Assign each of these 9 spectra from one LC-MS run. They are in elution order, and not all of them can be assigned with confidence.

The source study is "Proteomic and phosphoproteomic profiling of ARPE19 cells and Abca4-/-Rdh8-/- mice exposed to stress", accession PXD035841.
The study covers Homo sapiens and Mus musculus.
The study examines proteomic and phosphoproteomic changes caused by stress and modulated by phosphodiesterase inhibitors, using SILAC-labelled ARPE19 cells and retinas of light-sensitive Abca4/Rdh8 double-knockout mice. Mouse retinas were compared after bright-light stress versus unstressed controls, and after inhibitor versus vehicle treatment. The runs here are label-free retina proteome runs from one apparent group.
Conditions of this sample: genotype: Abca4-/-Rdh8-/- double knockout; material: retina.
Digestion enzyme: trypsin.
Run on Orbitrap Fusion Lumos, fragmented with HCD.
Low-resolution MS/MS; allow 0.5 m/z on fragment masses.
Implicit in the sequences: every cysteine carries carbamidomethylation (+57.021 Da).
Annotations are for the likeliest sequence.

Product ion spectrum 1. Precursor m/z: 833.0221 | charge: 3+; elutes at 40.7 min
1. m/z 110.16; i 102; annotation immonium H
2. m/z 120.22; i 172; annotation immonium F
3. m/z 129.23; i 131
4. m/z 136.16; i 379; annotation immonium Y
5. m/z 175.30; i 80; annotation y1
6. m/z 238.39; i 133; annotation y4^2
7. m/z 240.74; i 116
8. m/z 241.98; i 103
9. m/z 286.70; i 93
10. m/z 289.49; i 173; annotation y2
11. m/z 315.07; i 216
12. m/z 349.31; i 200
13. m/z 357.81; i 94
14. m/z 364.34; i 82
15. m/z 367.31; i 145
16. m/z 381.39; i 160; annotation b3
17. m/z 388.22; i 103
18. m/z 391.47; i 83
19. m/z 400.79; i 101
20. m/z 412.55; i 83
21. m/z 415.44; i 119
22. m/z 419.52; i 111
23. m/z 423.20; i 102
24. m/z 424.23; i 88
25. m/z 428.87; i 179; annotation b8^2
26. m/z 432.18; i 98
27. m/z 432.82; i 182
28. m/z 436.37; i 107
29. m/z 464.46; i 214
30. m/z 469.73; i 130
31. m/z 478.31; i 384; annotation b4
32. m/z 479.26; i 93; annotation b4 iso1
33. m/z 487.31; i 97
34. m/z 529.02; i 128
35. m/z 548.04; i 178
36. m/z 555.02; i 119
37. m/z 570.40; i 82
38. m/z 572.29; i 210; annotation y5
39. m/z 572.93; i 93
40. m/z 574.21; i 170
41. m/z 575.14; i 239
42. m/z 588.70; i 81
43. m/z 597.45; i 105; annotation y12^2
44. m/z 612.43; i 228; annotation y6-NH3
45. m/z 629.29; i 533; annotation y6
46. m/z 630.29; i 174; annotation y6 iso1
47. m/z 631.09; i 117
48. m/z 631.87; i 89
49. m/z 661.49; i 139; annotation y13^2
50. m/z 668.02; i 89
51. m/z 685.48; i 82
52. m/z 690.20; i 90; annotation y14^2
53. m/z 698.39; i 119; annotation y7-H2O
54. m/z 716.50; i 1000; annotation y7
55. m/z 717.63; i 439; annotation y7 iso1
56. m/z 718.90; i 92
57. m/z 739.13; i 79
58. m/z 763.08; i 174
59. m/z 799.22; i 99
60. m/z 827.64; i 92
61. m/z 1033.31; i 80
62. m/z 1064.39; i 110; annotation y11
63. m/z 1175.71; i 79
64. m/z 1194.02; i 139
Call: QDHPSSM(ox)GVYGQESGGFSGPGENR picked at isotope +1 (highly likely, 85%)
Explained intensity: 50%; Stretches of unproven order: Q1-H3, S5-G8, V9-Y10, S14-F17, G21-E22

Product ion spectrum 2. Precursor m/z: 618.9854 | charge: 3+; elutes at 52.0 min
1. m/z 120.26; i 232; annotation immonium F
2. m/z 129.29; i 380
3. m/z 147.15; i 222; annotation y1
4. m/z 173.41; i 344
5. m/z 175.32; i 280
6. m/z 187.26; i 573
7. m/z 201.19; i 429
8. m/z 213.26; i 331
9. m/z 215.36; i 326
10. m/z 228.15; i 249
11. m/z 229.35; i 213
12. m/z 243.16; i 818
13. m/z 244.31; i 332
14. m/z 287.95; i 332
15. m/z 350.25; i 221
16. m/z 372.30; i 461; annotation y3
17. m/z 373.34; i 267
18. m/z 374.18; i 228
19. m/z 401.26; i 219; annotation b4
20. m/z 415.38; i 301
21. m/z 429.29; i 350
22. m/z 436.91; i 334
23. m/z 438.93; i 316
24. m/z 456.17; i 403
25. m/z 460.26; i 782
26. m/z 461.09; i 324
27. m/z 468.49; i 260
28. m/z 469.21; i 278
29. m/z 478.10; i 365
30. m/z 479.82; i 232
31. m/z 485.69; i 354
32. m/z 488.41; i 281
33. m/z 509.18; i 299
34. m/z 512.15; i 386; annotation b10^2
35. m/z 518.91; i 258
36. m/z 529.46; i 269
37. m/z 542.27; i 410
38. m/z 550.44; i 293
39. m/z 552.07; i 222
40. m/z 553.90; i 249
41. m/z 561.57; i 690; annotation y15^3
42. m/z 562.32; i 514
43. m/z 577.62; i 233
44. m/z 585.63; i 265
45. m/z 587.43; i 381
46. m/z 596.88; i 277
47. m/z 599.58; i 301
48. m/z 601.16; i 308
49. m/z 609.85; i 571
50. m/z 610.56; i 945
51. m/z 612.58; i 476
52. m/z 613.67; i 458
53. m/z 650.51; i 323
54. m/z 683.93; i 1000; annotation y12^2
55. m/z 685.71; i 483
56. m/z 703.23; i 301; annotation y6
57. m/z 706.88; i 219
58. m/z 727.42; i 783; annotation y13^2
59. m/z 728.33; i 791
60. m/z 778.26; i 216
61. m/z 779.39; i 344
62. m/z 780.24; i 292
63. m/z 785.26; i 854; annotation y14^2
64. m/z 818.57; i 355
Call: GDLDSGLDHLKPSFPQK picked at isotope +1 (highly likely, 90%)
Explained intensity: 21%; Stretches of unproven order: G1-D2, G6-L10, P12-F14, P15-Q16

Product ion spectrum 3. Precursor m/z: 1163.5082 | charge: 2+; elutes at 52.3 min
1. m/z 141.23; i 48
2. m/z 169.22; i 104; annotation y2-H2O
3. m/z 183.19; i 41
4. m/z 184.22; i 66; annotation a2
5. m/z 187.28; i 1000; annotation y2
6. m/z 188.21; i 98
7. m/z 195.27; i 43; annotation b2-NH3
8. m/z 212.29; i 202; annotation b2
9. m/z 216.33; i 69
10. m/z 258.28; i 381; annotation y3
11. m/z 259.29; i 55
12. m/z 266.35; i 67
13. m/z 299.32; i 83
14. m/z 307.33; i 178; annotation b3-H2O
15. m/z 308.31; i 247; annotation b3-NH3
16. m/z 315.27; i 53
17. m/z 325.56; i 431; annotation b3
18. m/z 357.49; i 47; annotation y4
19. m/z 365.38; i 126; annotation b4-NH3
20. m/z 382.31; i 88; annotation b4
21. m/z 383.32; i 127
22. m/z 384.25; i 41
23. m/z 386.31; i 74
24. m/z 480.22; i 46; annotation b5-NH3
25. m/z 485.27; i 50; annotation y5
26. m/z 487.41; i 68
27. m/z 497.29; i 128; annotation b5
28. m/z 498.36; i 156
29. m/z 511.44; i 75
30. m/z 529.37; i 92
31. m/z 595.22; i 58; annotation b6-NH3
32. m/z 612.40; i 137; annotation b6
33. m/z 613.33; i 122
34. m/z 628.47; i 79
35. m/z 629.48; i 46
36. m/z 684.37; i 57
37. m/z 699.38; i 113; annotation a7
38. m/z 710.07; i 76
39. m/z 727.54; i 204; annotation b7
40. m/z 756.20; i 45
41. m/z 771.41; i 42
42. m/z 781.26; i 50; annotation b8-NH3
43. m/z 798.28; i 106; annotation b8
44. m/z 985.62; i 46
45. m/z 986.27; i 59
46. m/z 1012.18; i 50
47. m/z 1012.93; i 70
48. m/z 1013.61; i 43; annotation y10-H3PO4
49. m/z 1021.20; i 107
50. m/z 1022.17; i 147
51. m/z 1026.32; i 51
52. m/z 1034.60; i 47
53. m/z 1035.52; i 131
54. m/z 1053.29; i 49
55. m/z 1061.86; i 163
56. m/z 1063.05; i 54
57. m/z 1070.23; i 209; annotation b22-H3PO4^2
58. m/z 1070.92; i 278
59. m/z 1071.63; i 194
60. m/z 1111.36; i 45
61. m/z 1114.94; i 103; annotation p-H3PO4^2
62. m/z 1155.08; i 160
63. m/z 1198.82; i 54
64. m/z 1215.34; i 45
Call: NPLGDDDASATASKTETS(ph)QVAPA (about even, 45%); NPLGDDDASATASKT(ph)ETSQVAPA (less likely, 20%); NPLGDDDASATASKTET(ph)SQVAPA (less likely, 20%); NPLGDDDASATAS(ph)KTETSQVAPA (less likely, 10%)
Localization is not certain.

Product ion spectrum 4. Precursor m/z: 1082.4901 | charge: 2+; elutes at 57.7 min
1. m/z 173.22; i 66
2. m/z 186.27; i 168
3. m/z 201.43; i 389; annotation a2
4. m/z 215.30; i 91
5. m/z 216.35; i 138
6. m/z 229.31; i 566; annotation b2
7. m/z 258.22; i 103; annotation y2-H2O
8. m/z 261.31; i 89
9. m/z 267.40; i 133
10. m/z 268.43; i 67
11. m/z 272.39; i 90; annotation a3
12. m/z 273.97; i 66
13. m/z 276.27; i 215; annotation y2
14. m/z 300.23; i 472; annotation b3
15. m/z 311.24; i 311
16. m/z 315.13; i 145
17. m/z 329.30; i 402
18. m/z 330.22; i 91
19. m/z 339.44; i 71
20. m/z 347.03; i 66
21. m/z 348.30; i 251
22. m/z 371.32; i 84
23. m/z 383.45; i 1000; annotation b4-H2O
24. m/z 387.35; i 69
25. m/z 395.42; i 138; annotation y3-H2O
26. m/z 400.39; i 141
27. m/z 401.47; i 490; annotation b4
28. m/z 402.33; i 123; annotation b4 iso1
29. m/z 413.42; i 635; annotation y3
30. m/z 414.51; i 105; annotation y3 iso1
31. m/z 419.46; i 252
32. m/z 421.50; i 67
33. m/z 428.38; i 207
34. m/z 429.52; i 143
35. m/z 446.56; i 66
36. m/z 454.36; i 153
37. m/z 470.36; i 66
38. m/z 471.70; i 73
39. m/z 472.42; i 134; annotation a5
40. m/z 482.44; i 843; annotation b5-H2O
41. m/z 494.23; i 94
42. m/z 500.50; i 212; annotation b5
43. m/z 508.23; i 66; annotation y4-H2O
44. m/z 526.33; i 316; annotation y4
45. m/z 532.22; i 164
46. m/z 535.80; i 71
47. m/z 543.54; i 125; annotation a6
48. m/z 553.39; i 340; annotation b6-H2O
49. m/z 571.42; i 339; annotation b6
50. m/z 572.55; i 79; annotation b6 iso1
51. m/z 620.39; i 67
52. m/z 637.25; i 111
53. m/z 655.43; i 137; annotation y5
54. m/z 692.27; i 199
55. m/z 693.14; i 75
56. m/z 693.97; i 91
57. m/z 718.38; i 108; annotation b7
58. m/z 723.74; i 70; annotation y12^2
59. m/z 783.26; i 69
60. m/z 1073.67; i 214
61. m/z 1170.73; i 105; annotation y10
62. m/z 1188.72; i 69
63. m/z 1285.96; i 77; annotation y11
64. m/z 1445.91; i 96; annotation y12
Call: DLATVAFCDAQSTQEIHEK picked at isotope +1 (more likely than not, 65%); DLATVAFCDAQ(deam)STQEIHEK (less likely, 15%); DLATVAFCDAQSTQ(deam)EIHEK (less likely, 5%)

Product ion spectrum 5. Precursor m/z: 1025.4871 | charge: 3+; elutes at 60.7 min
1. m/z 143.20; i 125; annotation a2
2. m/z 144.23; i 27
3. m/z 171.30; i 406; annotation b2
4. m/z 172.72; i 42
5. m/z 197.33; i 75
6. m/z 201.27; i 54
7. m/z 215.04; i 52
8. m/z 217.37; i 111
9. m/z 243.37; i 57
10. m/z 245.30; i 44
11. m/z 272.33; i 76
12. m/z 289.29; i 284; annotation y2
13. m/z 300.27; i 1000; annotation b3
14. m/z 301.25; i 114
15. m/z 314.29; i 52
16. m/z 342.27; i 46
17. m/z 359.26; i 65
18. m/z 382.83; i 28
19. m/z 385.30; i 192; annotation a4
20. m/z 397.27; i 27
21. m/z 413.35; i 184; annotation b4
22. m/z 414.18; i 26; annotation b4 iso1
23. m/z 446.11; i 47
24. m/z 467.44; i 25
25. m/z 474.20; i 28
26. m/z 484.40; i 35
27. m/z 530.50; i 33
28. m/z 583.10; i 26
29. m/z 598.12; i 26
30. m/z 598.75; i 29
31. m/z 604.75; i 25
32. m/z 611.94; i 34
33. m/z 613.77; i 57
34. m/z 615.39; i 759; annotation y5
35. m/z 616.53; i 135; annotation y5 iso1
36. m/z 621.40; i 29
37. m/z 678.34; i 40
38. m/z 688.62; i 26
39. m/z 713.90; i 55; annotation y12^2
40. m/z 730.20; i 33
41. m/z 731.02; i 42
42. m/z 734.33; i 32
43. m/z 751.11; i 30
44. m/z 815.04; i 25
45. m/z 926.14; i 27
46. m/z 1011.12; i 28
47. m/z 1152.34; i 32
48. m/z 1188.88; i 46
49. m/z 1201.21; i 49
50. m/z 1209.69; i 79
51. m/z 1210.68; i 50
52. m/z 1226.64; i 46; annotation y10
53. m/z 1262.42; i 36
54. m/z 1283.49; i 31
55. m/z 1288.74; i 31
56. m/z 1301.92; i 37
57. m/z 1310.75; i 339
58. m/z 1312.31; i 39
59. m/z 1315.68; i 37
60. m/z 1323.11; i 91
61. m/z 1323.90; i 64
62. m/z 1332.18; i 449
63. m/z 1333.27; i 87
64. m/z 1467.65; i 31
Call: VAEIPFNSTNK(carb)YQLSIHETEDPNDNR (less likely, 35%)

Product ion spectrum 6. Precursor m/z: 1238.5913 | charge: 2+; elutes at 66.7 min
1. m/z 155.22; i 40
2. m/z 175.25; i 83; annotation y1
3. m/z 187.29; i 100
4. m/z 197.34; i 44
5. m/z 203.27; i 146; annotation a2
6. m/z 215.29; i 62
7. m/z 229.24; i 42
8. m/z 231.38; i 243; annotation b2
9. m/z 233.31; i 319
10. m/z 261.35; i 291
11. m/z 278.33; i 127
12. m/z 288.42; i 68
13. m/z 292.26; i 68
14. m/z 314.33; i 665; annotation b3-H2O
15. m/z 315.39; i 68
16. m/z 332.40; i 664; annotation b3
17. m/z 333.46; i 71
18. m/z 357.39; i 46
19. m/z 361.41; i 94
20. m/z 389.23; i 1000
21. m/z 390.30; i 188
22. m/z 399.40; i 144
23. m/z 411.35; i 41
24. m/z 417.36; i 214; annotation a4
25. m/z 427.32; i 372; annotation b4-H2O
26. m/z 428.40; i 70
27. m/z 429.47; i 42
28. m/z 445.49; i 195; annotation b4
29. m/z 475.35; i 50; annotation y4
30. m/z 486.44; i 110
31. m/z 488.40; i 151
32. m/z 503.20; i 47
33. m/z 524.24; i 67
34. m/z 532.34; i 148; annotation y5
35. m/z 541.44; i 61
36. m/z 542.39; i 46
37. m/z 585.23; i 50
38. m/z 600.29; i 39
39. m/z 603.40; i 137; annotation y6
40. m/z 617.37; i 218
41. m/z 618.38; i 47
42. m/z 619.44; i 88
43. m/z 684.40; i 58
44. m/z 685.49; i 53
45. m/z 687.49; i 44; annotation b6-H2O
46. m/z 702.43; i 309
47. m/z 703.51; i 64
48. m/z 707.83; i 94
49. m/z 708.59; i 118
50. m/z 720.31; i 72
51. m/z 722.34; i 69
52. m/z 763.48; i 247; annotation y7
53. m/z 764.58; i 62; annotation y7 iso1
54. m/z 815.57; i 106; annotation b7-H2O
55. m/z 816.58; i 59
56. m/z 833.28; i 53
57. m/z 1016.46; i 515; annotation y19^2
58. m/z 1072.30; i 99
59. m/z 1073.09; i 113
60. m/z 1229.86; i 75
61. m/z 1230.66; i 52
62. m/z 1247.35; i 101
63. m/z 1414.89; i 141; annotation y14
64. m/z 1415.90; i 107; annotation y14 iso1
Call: VMTIPYQPMPASSPVICAGGQDR picked at isotope +1 (about even, 50%); VMTIPYQ(deam)PMPASSPVICAGGQDR (less likely, 15%)
Deamidation and a 13C precursor both add about 1 Da.

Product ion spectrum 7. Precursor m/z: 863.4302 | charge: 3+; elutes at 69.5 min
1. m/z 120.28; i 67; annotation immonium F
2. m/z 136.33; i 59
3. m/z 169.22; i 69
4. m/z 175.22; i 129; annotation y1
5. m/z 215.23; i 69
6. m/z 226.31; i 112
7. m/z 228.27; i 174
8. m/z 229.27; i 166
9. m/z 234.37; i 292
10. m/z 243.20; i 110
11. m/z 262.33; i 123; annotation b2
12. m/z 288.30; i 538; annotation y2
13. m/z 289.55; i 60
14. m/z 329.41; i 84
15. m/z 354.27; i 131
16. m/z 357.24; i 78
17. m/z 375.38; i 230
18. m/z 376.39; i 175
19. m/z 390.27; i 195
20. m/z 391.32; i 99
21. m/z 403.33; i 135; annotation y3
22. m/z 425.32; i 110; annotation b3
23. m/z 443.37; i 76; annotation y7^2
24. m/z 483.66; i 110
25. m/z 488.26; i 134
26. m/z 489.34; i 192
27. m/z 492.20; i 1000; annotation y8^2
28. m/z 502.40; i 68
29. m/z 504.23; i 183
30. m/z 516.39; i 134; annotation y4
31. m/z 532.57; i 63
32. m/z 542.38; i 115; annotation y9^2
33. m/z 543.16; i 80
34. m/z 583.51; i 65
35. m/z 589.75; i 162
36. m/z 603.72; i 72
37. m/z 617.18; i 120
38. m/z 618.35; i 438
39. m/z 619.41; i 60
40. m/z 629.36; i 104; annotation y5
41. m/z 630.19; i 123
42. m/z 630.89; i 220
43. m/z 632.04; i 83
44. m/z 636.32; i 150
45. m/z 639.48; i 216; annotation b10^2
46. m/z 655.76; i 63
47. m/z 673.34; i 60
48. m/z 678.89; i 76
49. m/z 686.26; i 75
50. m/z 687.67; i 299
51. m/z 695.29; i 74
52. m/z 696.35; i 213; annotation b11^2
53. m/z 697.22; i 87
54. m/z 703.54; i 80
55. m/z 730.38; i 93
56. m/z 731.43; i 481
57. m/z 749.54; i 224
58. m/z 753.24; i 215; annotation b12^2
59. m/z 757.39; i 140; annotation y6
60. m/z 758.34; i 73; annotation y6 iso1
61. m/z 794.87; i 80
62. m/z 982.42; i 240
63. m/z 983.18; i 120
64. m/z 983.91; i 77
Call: NFYNEHEEITNLTPQQLIDLR picked at isotope +1 (about even, 55%); NFYN(deam)EHEEITNLTPQQLIDLR (less likely, 20%); NFYNEHEEITN(deam)LTPQQLIDLR (less likely, 10%)

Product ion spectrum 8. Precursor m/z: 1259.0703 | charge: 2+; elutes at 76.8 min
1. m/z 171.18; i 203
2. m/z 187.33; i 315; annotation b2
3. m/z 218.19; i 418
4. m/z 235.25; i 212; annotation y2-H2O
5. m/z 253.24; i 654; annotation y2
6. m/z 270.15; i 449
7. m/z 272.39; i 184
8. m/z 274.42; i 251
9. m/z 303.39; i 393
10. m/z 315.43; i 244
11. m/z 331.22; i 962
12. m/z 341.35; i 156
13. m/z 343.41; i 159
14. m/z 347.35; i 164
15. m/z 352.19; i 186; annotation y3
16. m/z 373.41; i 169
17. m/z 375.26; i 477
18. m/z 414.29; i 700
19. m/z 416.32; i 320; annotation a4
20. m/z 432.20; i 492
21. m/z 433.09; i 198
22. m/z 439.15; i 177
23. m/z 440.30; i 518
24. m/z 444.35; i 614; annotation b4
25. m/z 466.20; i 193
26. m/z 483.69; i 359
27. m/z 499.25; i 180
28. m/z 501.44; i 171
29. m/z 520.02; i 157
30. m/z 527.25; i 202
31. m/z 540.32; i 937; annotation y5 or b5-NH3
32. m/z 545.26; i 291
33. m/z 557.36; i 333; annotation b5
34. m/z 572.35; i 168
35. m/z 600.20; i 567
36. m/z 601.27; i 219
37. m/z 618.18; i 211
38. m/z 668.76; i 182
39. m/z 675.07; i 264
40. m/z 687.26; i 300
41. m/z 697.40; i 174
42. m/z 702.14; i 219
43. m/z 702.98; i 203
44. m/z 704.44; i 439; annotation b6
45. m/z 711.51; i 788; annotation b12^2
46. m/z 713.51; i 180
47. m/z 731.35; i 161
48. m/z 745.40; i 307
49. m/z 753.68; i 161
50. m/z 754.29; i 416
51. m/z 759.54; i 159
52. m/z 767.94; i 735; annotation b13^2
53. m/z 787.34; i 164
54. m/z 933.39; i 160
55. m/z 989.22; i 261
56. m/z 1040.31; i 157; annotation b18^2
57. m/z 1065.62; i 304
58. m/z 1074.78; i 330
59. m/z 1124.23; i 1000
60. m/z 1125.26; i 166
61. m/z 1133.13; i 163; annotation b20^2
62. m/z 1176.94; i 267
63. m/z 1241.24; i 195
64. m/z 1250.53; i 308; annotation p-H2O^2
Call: ADQELM(ox)TYSHDNIICGITSVSF (almost certain, 99%)
Explained intensity: 30%; Specificity: one end was not made by the enzyme; Stretches of unproven order: A1-D2, Q3-E4, T7-N12, I14-T18, S21-F22

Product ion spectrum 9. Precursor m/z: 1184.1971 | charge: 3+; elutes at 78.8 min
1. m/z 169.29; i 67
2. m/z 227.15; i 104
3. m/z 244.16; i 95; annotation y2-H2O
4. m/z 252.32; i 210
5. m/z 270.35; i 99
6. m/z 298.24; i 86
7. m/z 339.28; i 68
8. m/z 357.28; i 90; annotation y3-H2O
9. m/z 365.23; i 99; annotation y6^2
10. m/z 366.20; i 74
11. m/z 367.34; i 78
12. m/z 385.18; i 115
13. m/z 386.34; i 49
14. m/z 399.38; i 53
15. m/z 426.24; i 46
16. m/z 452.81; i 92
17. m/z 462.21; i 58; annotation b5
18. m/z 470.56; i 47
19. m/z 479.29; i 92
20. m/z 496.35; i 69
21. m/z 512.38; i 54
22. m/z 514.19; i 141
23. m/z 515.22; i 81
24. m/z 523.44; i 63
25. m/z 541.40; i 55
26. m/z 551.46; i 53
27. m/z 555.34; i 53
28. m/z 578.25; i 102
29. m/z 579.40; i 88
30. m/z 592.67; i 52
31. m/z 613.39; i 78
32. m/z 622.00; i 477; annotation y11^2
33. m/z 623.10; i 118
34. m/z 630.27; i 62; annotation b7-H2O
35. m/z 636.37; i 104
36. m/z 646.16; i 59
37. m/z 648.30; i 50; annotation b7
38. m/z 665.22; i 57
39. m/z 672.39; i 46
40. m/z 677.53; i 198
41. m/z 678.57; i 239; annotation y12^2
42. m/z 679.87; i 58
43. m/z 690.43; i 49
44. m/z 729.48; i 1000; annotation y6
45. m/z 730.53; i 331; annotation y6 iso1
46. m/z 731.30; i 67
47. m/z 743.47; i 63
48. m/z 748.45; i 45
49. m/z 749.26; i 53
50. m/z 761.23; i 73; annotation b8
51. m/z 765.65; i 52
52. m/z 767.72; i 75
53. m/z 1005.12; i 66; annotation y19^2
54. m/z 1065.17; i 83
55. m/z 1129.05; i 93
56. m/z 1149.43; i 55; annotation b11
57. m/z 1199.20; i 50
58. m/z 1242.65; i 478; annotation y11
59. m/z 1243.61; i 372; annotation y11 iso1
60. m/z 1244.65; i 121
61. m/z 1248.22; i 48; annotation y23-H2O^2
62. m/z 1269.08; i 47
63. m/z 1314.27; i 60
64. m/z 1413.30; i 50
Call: DSDSGDALCDLYVEPEASPATLPATEDPPCLSR picked at isotope +2 (highly likely, 90%)
Explained intensity: 49%; Stretches of unproven order: D1-G5, D6-A7, C9-L11, Y12-E14, P15-T21, P23-D27, P28-R33